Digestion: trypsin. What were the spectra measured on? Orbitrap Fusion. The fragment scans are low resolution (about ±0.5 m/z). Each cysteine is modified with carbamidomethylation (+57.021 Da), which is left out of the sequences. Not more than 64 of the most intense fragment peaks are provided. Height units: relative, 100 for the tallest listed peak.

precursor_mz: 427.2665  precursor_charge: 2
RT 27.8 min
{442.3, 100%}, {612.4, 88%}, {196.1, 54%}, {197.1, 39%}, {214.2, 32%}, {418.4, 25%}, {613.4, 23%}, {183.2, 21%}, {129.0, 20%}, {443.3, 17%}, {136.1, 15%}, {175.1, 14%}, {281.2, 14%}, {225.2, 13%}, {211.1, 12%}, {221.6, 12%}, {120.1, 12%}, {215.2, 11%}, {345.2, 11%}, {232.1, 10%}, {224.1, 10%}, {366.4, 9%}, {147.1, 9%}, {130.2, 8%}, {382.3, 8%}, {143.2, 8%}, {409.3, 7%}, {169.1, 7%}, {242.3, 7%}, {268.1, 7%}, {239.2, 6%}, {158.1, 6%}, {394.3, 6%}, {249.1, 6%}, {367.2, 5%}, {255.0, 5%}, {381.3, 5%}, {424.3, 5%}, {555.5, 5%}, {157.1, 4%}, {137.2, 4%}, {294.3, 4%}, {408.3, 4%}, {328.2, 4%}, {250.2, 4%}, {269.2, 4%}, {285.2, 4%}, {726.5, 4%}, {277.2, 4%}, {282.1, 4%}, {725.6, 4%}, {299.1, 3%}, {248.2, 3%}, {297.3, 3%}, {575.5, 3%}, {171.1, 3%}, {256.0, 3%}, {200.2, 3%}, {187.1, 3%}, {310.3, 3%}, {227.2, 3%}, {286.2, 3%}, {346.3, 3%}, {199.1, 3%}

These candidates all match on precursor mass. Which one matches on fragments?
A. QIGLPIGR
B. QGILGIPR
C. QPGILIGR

QIGLPIGR, choice A.

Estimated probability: 99%
Interpreted peaks: y1 175.1, y2 232.1, y3 345.2, y4 442.3, y4++ 221.6, y6 612.4, b2 242.3, b3 299.1, y1-H2O 157.1, y1-NH3 158.1, y3-NH3 328.2, y4-H2O 424.3, b2-H2O 224.1, b2-NH3 225.2, b3-H2O 281.2, b4-H2O 394.3, a2 214.2, precursor-H2O++ 418.4, y4 isotope 443.3, y6 isotope 613.4